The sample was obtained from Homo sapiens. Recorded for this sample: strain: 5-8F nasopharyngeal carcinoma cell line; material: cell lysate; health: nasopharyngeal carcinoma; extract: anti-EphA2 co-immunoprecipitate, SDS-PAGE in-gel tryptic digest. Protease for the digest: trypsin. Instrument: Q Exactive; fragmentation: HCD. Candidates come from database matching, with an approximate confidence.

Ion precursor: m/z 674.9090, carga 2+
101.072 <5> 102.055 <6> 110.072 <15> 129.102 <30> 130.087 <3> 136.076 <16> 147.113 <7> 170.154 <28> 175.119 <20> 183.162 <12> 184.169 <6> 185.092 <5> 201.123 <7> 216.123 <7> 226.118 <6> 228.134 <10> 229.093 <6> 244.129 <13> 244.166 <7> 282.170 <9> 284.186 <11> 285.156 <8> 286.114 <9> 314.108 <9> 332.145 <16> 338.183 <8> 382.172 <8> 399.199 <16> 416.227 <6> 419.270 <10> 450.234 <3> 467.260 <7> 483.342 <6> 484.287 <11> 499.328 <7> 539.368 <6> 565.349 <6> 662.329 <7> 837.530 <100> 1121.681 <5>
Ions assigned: 175.119: y1; 837.530: y7; 419.270: y7++; 1121.681: y10; 228.134: b2; 399.199: b4; 382.172: b4-NH3; 285.156: internal-NGI; 286.114: internal-NNG; 101.072: imm(Q)
Peptide candidates: {"LNNGIPQIPVKR": "fairly high, 90%"}
Mods: none | Formula: C60H105N19O16 | Calculated monoisotopic mass: 1347.7987 Da | Explained intensity: 40% | Cleavages seen: 4 of 11 | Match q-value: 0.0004 | Protein's organism: Homo sapiens | Measured neutral mass: 1347.803 Da | Order not fixed by the main ion series: L1-N2, N3-G4, P6-K11